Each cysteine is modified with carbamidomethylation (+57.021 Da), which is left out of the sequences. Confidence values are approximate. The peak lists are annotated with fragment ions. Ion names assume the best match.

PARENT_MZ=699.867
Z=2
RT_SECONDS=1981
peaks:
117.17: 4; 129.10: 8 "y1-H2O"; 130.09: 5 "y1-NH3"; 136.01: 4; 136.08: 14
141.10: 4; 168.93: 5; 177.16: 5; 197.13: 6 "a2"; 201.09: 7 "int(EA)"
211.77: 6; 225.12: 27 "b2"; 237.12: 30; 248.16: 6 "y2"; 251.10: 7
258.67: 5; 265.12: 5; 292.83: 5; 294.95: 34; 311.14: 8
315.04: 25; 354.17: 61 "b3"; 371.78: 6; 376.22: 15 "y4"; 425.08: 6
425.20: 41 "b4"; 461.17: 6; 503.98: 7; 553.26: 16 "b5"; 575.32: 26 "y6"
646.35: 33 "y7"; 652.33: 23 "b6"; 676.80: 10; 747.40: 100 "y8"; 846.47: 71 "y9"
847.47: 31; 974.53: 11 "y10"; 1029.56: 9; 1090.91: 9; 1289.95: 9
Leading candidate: (pyro)-QLEAQVTAAQGATK
Certainty: 0.99
PTMs: cyclisation to pyroglutamate on the N-terminus
Chemical formula: C59H99N17O22
Share of listed intensity explained: 64%
Protein match: Protein FAM9A (FAM9A, Q8IZU1)
Order not fixed by the main ion series: Q1-L2, A9-Q10, G11-A12, T13-K14

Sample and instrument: Taxonomy: Homo sapiens. Fragmentation technique: HCD.